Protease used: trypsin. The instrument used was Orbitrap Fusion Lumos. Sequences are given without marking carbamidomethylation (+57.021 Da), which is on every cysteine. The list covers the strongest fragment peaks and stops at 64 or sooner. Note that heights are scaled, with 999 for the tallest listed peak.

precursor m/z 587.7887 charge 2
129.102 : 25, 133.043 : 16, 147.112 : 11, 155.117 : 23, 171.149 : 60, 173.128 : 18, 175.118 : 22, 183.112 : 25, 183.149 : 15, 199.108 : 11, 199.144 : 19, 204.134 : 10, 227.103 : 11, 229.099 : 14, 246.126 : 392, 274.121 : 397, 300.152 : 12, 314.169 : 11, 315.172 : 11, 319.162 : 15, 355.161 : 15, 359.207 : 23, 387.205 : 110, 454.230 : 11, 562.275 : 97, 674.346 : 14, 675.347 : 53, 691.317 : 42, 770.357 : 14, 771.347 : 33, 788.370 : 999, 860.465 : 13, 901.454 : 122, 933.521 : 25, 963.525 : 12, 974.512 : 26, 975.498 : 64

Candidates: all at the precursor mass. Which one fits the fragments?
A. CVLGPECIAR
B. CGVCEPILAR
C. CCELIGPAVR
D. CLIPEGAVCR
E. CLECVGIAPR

Candidate D, CLIPEGAVCR. Matching the b and y ions to the spectrum gives 1 for A, 1 for B, 1 for C, 7 for D and 3 for E.

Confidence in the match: secure
Peak assignments:
175.12  y1+
562.28  y5+
691.32  y6+
788.37  y7+
901.45  y8+
274.12  b2+
387.21  b3+
770.36  y7-H2O+
771.35  y7-NH3+
133.04  a1+
246.13  a2+
359.21  a3+
199.11  PE-CO internal
227.10  PE internal
355.16  PEGA internal
454.23  PEGAV internal